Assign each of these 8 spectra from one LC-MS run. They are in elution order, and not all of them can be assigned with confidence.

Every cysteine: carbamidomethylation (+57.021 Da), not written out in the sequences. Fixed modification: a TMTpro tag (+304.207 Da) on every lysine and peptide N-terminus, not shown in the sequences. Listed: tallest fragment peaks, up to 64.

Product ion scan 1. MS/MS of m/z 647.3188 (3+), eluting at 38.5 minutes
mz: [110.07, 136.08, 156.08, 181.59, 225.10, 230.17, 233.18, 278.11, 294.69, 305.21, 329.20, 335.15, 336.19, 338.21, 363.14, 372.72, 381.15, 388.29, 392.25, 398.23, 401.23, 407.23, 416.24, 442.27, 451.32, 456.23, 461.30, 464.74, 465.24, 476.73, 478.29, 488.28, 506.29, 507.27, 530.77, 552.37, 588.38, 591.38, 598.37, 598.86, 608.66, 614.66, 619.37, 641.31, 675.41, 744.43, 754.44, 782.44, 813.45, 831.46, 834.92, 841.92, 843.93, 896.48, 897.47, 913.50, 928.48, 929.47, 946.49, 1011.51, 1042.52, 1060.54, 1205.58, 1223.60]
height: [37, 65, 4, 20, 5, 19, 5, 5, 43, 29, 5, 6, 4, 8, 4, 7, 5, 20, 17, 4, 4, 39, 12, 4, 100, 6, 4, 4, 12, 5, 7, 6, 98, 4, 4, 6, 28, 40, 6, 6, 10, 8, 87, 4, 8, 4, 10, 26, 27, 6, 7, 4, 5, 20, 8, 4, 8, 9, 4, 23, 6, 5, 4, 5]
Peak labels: y1 +K at 451.32, y2 +H at 588.38, y2++ at 294.69, y3 +S at 675.41, y3++ at 338.21, b1 +S at 392.25, b2 +N at 506.29, b3 +I at 619.37, b4 +Y at 782.44, b5 +N at 896.48, y3-H2O++ at 329.20, y4-H3PO4 at 744.43, y4-H3PO4++ at 372.72, y5-H3PO4 at 831.46, y5-H3PO4++ at 416.24, b2-H2O at 488.28, a2 at 478.29, a3 at 591.38, a4 at 754.44, precursor-NH3+++ at 641.31, internal SH at 225.10, internal YN at 278.11, Imm-H at 110.07, Imm-Y at 136.08, cleaved tag at 305.21
Candidate peptides:
1) SNIYNNSS(+79.97)SHK via the M+1 peak | 35%
Precursor neutral mass: 1938.935 Da (M+1 peak)

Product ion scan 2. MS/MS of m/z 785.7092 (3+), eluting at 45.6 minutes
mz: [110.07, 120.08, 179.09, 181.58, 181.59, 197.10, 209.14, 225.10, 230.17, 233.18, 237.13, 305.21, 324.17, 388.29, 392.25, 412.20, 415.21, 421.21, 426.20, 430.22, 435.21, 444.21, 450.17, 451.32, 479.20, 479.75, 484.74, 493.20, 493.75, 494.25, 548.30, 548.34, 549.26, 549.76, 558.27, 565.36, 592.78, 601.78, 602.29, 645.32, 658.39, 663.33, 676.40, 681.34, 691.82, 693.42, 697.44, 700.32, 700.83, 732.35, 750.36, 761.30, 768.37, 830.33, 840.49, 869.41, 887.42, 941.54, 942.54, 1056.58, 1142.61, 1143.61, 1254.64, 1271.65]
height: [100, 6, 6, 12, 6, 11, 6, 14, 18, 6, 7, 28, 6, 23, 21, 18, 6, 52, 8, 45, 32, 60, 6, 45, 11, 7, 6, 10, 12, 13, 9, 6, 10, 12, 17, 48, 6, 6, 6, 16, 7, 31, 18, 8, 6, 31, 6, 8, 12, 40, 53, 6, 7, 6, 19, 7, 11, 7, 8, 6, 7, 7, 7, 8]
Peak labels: y1 +K at 451.32, y2 +N at 565.36, y3 +Q at 693.42, y4 +F at 840.49, y5 +T at 941.54, y7 +SN at 1142.61, y8 +E at 1271.65, b1 +S at 392.25, b4 +SS(+79.97)N(+0.98) at 761.30, b6++ +SH at 493.20, y2-NH3 at 548.34, y3-NH3 at 676.40, y8-NH3 at 1254.64, b3-H3PO4 at 548.30, b4-H3PO4 at 663.33, b5-H3PO4 at 750.36, b5-H2O at 830.33, b6-H3PO4 at 887.42, b6-H3PO4++ at 444.21, b7-H3PO4++ at 493.75, b8-H3PO4++ at 558.27, b9-H3PO4++ at 601.78, internal SH-CO at 197.10, internal HV-CO at 209.14, internal SH at 225.10, internal HV at 237.13, internal SHV at 324.17, Imm-H at 110.07, Imm-F at 120.08, cleaved tag at 305.21, b7-H3PO4++ iso1 at 494.25, b9-H3PO4++ iso1 at 602.29, y5 iso1 at 942.54, y7 iso1 at 1143.61
Candidate peptides:
1) SSS(+79.97)N(+0.98)SHVESNTFQNK | 90%
Modified residues: phosphorylation on S3 and deamidation on N4
Precursor neutral mass: 2354.106 Da
Order not fixed by the main ion series: S2-N4, S5-H6, S9-N10

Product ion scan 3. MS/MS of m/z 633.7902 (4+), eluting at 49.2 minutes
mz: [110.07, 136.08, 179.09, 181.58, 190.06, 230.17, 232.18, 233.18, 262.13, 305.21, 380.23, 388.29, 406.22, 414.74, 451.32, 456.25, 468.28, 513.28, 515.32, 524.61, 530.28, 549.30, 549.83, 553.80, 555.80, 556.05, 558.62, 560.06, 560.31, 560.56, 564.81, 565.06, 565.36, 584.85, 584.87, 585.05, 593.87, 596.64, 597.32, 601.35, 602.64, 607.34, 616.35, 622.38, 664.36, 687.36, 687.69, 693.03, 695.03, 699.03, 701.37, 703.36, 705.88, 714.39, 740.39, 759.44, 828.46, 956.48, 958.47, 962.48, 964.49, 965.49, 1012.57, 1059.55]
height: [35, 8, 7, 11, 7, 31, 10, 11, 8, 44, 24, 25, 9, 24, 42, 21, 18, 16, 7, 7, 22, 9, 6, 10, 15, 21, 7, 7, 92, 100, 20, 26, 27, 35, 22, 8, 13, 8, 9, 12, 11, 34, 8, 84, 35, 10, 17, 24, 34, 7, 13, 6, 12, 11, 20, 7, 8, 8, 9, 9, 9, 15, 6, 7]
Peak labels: y1 +K at 451.32, y2 +N at 565.36, y3 +G at 622.38, y4 +H at 759.44, y4++ at 380.23, b1 +Y at 468.28, b2 +E at 597.32, b3++ +K at 515.32, y5-H3PO4 at 828.46, y5-H3PO4++ at 414.74, b4-H3PO4++ at 549.83, b5-H3PO4++ at 607.34, b6-H3PO4++ at 664.36, Imm-H at 110.07, Imm-Y at 136.08, cleaved tag at 305.21
Candidate peptides:
1) YEKS(+79.97)DNT(+79.97)S(+79.97)HGNK | 99%
Modified residues: phosphorylation on S4, phosphorylation on T7 and phosphorylation on S8
Precursor neutral mass: 2531.132 Da
Order not fixed by the main ion series: S4-S8

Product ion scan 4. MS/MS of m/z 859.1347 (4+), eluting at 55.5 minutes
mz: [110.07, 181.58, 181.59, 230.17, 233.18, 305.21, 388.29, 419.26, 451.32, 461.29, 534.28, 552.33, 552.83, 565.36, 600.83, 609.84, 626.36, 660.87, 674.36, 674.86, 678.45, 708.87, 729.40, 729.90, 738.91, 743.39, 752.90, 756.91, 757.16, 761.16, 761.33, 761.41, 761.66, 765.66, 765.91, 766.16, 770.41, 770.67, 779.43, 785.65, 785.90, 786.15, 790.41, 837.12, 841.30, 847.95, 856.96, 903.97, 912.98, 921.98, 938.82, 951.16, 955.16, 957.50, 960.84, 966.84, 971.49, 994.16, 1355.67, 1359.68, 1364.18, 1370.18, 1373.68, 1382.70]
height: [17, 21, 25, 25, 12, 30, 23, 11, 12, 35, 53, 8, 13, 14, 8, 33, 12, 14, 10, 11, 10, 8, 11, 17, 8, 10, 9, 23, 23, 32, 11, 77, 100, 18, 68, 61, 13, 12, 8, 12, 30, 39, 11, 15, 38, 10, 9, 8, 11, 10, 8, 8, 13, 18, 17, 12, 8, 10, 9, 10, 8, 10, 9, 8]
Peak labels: y1 +K at 451.32, y2 +N at 565.36, y3 +L at 678.45, y5++ +SR at 461.29, b1 +N at 419.26, b2 +D at 534.28, b4++ +HK at 552.33, b5++ +D at 609.84, b6++ +E at 674.36, y7-H3PO4++ at 552.83, y8-H3PO4++ at 626.36, b5-H2O++ at 600.83, b7-H3PO4++ at 708.87, Imm-H at 110.07, cleaved tag at 305.21, b6++ iso1 at 674.86
Candidate peptides:
1) NDHKDES(+79.97)S(+79.97)VHS(+79.97)FNS(+79.97)SRLNK | 60%
2) NDHKDES(+79.97)S(+79.97)VHS(+79.97)FNSS(+79.97)RLNK | 35%
Same sequence; the site is what is uncertain.
Precursor neutral mass: 3432.510 Da

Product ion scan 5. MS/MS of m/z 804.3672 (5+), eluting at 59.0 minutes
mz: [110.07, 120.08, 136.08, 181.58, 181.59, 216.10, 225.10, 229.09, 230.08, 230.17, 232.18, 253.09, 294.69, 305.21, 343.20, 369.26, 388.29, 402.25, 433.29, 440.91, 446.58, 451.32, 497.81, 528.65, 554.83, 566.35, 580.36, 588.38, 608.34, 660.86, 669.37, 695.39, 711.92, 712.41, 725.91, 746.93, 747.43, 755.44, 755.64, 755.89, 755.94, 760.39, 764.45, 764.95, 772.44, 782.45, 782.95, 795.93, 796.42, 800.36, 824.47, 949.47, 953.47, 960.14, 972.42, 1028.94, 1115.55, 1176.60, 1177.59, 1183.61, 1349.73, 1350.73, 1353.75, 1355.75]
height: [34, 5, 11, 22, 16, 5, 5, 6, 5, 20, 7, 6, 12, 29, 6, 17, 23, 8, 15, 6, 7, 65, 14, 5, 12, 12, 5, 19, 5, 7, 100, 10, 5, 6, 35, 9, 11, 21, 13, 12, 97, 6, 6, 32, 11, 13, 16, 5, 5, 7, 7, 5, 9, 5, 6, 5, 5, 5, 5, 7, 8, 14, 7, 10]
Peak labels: y1 +K at 451.32, y2 +H at 588.38, y2++ at 294.69, b1++ +K at 369.26, b2++ +Q at 433.29, b3++ +E at 497.81, b4++ +N at 554.83, b6++ +ND at 669.37, b7++ +I at 725.91, b8++ +L at 782.45, y3-NH3++ at 343.20, y7-NH3 at 1115.55, b6-NH3++ at 660.86, b9-NH3++ at 824.47, internal TN at 216.10, internal HD-CO at 225.10, internal NN at 229.09, internal ND at 230.08, internal HD at 253.09, Imm-H at 110.07, Imm-Y at 136.08, cleaved tag at 305.21, b8++ iso1 at 782.95
Candidate peptides:
1) KQENNDILTTNNNDY(+79.97)S(+79.97)HDNSNDNHK via the M+1 peak | 15%
2) KQENNDILTT(+79.97)NNNDYS(+79.97)HDNSNDNHK via the M+1 peak | 10%
3) KQENNDILT(+79.97)T(+79.97)NNN(+0.98)DYSHDNSNDNHK | 10%
4) KQENNDILT(+79.97)T(+79.97)N(+0.98)NNDYSHDNSNDNHK | 10%
Precursor neutral mass: 4016.800 Da (M+1 peak)

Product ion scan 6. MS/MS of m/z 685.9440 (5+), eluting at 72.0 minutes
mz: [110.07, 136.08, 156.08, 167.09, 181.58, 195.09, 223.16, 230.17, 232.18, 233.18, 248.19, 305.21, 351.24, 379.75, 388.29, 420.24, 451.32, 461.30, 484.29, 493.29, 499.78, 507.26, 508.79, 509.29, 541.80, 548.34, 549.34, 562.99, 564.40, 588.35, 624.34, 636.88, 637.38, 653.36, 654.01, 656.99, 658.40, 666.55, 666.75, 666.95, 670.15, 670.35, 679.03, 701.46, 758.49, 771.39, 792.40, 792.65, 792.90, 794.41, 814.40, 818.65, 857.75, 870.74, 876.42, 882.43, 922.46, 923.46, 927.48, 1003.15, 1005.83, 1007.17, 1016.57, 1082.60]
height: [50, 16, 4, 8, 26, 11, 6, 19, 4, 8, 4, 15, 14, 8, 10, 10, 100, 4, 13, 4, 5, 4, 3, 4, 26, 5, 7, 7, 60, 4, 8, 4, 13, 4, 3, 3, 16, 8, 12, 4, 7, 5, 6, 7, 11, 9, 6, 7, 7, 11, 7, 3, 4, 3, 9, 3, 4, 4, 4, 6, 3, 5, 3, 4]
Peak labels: y1 +K at 451.32, y2 +I at 564.40, y3 +H at 701.46, y3++ at 351.24, y4 +G at 758.49, y4++ at 379.75, y6 +EE at 1016.57, y6++ at 508.79, b1 +D at 420.24, b3++ +KD at 484.29, b4 +N(+0.98) at 1082.60, b4++ at 541.80, b7+++ +GKD at 562.99, b8++ +S(+79.97) at 927.48, b9+++ +D at 656.99, y6-H2O++ at 499.78, internal GH-CO at 167.09, internal GH at 195.09, internal KD at 548.34, Imm-H at 110.07, Imm-Y at 136.08, cleaved tag at 305.21, y6++ iso1 at 509.29
Candidate peptides:
1) DKDN(+0.98)GKDS(+79.97)DYYDEEGHIK | 85%
Modified residues: deamidation on N4 and phosphorylation on S8
Precursor neutral mass: 3424.684 Da
Order not fixed by the main ion series: K2-D3, G5-D7, Y10-D12

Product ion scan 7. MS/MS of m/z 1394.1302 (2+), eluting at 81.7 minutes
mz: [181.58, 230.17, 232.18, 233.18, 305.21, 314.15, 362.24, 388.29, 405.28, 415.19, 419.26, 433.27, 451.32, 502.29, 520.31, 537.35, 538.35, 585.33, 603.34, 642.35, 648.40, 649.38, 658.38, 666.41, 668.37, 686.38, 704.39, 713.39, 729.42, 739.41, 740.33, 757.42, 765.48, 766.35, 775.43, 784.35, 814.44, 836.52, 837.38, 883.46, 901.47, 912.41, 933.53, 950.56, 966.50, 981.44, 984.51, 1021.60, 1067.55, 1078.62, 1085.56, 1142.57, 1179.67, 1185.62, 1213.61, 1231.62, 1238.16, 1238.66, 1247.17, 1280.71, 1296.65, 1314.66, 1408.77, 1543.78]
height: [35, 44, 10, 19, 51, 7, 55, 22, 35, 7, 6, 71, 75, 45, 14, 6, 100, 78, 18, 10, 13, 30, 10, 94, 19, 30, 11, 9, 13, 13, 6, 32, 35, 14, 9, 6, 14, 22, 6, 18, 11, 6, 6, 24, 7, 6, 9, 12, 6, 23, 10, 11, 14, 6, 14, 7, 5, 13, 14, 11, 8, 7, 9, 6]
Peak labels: y1 +K at 451.32, y2 +S at 538.35, y3 +Q at 666.41, y4 +V at 765.48, y5 +A at 836.52, y6 +N at 950.56, y7 +A at 1021.60, y8 +G at 1078.62, y9 +T at 1179.67, y10 +T at 1280.71, y12 +GA at 1408.77, b1 +G at 362.24, b2 +A at 433.27, b3 +S at 520.31, y3-H2O at 648.40, y3-NH3 at 649.38, y6-NH3 at 933.53, b3-H2O at 502.29, b4-H3PO4 at 603.34, b5-H3PO4 at 704.39, b5-H2O at 784.35, b6-H3PO4 at 775.43, b7-H2O at 912.41, a2 at 405.28, internal GANA at 314.15, cleaved tag at 305.21
Candidate peptides:
1) GAST(+79.97)TAGS(+79.97)T(+79.97)TGATTGANAVQSK | 15%
2) GAST(+79.97)TAGS(+79.97)TT(+79.97)GATTGANAVQSK | 15%
3) GAS(+79.97)TTAGS(+79.97)T(+79.97)TGATTGANAVQSK | 15%
4) GAS(+79.97)TTAGS(+79.97)TT(+79.97)GATTGANAVQSK | 10%
Same sequence; the site is what is uncertain.
Precursor neutral mass: 2786.246 Da

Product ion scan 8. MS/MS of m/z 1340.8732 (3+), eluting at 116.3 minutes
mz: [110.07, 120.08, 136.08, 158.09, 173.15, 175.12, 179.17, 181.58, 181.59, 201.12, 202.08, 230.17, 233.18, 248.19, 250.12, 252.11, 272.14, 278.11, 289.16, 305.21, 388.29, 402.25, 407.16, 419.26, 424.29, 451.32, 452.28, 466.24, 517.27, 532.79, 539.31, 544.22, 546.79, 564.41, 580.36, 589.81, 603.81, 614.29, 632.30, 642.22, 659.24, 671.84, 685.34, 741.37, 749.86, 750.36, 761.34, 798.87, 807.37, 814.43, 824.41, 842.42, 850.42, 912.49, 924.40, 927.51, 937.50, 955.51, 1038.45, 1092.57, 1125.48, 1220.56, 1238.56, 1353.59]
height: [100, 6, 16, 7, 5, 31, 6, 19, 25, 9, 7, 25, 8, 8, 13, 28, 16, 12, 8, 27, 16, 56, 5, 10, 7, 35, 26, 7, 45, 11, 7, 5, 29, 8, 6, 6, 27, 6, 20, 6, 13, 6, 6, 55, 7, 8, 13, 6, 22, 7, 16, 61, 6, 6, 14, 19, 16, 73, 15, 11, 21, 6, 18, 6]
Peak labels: y1 +R at 175.12, y2 +N at 289.16, y3 +L at 402.25, y4 +D at 517.27, y5 +D at 632.30, y6 +E at 761.34, y7 +Y at 924.40, y8 +N at 1038.45, y9 +S at 1125.48, y10 +L at 1238.56, y11 +D at 1353.59, b1 +F at 452.28, b2 +S at 539.31, b4 +SD at 741.37, b5 +T at 842.42, b6 +L at 955.51, b7 +H at 1092.57, b7++ at 546.79, b8++ +N at 603.81, b9++ +Y at 685.34, b10++ +E at 749.86, b11++ +D at 807.37, y1-NH3 at 158.09, y2-NH3 at 272.14, y5-H2O at 614.29, y10-H2O at 1220.56, b5-H2O at 824.41, b6-H2O at 937.50, b11-NH3++ at 798.87, a1 at 424.29, a5 at 814.43, a6 at 927.51, internal LS at 201.12, internal SN at 202.08, internal NY-CO at 250.12, internal HN at 252.11, internal NY at 278.11, internal NYE at 407.16, internal TLHN at 466.24, internal HNYE at 544.22, Imm-H at 110.07, Imm-F at 120.08, Imm-Y at 136.08, cleaved tag at 305.21, b10++ iso1 at 750.36
Candidate peptides:
1) FSSDTLHNYEDIDS(+79.97)TES(+79.97)TCDLSNYEDDLNR via the M+1 peak | 30%
2) FSSDTLHNYEDIDS(+79.97)T(+79.97)ESTCDLSNYEDDLNR via the M+1 peak | 15%
3) FSSDTLHNYEDIDS(+79.97)TEST(+79.97)CDLSNYEDDLNR via the M+1 peak | 15%
4) FSSDTLHNYEDIDSTES(+79.97)T(+79.97)CDLSNYEDDLNR via the M+1 peak | 10%
Same sequence; the site is what is uncertain.
Precursor neutral mass: 4019.598 Da (M+1 peak)

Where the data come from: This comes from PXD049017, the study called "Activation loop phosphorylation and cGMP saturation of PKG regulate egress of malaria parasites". The material is from Plasmodium falciparum 3D7. The study examines how stimulation loop phosphorylation (T695) and cGMP binding regulate the Plasmodium falciparum cGMP-dependent protein kinase PKG during egress. Schizonts from a PKG-GFP control line and rapamycin-treated T695A and T695E mutant lines were synchronised with compound 2, released for 15 minutes, and profiled by TMTpro 18-plex phosphoproteomics. All conditions are mixed in each run. Experimental condition: strain: 3D7; material: schizonts; treatment: compound 2 for 2 h then washout for 15 min; extract: phosphopeptides (SMOAC TiO2 and Fe-NTA), high pH reversed-phase fraction; tmt mix: PKG-GFP control, pkg T695A and pkg T695E lines (rapamycin treated), 3 biological x 2 technical replicates; fraction: 4. The proteins were cleaved with trypsin. The instrument in this experiment was Orbitrap Eclipse; ions were fragmented by HCD.